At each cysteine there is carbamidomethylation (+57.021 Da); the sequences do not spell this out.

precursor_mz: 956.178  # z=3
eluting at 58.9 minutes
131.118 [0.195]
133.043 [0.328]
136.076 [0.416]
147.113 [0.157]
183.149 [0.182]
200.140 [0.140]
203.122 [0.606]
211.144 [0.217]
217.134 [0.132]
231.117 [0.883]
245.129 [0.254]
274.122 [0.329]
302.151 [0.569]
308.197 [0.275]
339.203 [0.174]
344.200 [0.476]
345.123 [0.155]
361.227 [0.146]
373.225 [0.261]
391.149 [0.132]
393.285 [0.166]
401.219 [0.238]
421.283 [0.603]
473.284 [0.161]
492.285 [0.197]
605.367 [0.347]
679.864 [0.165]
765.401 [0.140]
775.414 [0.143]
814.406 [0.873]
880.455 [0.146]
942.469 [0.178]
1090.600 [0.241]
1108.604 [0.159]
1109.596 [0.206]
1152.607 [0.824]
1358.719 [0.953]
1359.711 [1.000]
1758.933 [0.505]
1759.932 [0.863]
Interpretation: MVLCPSPPLIPFGVPASSGALHFGSTVK
Match probability: 0.60
Ion assignments: 1359.711: y27-NH3++; 1358.719: y14; 231.117: b2; 1759.932: y18 M+1; 203.122: a2; 421.283: int. PPLI; 302.151: int. PFG; 1758.933: y18; 344.200: b3; 605.367: int. PSPPLI; 133.043: immonium C(cam); 308.197: int. PPL; 1090.600: b10-H2O; 401.219: int. PFGV; 492.285: int. PSPPL; 679.864: y14++; 473.284: y5-H2O; 1108.604: b10; 147.113: y1; 345.123: int. CPS; 775.414: y7

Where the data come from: The specimen is from Mus musculus. Protease: trypsin. The peptide ions were fragmented by HCD; the mass spectrometer was Q Exactive.